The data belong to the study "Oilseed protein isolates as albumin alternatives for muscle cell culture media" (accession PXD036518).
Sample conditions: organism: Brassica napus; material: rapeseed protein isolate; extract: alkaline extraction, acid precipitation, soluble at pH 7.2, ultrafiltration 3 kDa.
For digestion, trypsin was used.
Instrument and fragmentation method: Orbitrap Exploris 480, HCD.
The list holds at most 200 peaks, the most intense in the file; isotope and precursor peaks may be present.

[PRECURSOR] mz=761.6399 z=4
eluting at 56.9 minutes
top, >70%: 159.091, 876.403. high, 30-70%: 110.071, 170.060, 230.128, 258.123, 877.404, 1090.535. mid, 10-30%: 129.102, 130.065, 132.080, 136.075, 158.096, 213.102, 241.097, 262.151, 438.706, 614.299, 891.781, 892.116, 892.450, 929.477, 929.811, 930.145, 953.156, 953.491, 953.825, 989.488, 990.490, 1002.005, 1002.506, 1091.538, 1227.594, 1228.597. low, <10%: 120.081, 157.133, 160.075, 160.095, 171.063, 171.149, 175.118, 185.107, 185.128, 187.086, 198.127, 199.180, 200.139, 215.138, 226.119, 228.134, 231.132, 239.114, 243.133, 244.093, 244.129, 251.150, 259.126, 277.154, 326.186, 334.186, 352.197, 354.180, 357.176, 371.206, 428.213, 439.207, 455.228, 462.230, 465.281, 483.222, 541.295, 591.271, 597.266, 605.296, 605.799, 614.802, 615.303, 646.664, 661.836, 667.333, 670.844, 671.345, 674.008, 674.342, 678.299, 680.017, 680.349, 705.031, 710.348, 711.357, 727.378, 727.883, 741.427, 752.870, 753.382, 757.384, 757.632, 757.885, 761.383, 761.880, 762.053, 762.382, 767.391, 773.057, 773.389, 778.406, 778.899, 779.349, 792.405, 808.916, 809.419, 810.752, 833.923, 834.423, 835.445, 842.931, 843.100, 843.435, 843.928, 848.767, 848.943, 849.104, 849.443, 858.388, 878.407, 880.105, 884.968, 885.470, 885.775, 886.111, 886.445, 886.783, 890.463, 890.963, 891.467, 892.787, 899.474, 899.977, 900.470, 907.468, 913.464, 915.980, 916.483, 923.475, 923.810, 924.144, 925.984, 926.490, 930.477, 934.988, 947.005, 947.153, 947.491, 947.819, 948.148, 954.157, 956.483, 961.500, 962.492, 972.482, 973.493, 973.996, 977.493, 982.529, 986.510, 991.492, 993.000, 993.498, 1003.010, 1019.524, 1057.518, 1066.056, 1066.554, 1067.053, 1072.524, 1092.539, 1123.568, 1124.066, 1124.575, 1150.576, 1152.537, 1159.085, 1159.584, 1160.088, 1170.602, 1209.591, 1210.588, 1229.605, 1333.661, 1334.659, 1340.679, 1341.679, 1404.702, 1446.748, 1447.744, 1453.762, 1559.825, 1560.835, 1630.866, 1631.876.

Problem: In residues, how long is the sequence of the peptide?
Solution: 27 residues long.

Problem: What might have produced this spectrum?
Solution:
* WAIENLADKGDTLYIIHTLPTSEAESR (prob. 99%)

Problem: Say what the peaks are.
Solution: {"175.118": "y1", "262.151": "y2", "462.230": "y4", "591.271": "y5", "678.299": "y6", "779.349": "y7", "876.403": "y8", "438.706": "y8++", "989.488": "y9", "1090.535": "y10", "1227.594": "y11", "1340.679": "y12", "670.844": "y12++", "1453.762": "y13", "808.916": "y14++", "915.980": "y16++", "973.493": "y17++", "1002.005": "y18++", "1066.056": "y19++", "1123.568": "y20++", "1159.085": "y21++", "773.057": "y21+++", "810.752": "y22+++", "848.767": "y23+++", "891.781": "y24+++", "929.477": "y25+++", "953.156": "y26+++", "258.123": "b2", "371.206": "b3", "727.378": "b6", "858.388": "y8-H2O", "1072.524": "y10-H2O", "1209.591": "y11-H2O", "605.296": "y11-H2O++", "661.836": "y12-H2O++", "907.468": "y16-NH3++", "993.000": "y18-H2O++", "1150.576": "y21-NH3++", "597.266": "b5-NH3", "710.348": "b6-NH3", "1019.524": "b18-NH3++", "230.128": "a2", "757.384": "precursor-NH3++++", "157.133": "AI-CO internal", "185.128": "AI internal", "200.139": "NL-CO internal", "215.138": "TL internal", "228.134": "NL internal", "239.114": "HT internal", "243.133": "IE internal", "244.093": "EN internal", "244.129": "DK internal", "251.150": "IH internal", "277.154": "LY internal", "334.186": "IHT-H2O internal", "352.197": "IHT internal", "357.176": "IEN internal", "428.213": "AIEN internal", "465.281": "IIHT internal", "110.071": "immonium H", "136.075": "immonium Y", "159.091": "immonium W", "160.095": "immonium W 13C", "231.132": "a2 13C", "259.126": "b2 13C", "439.207": "y8++ 13C", "605.799": "y11-H2O++ 13C", "671.345": "y12++ 13C", "711.357": "b6-NH3 13C", "757.632": "precursor-NH3++++ 13C", "757.885": "precursor-NH3++++ 13C2", "773.389": "y21+++ 13C", "809.419": "y14++ 13C", "849.104": "y23+++ 13C", "849.443": "y23+++ 13C2", "877.404": "y8 13C", "878.407": "y8 13C2", "892.116": "y24+++ 13C", "892.450": "y24+++ 13C2", "892.787": "y24+++ 13C3", "916.483": "y16++ 13C", "929.811": "y25+++ 13C", "930.145": "y25+++ 13C2", "930.477": "y25+++ 13C3", "953.491": "y26+++ 13C", "953.825": "y26+++ 13C2", "954.157": "y26+++ 13C3", "973.996": "y17++ 13C", "990.490": "y9 13C", "991.492": "y9 13C2", "993.498": "y18-H2O++ 13C", "1002.506": "y18++ 13C", "1003.010": "y18++ 13C2", "1066.554": "y19++ 13C", "1067.053": "y19++ 13C2", "1091.538": "y10 13C", "1092.539": "y10 13C2", "1124.066": "y20++ 13C", "1124.575": "y20++ 13C2", "1159.584": "y21++ 13C", "1160.088": "y21++ 13C2", "1210.588": "y11-H2O 13C", "1228.597": "y11 13C", "1229.605": "y11 13C2", "1341.679": "y12 13C"}

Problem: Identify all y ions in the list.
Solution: y1, y2, y4, y5, y6, y7, y8, y9, y10, y11, y12, y13, y14, y16, y17, y18, y19, y20, y21, y22, y23, y24, y25 and y26.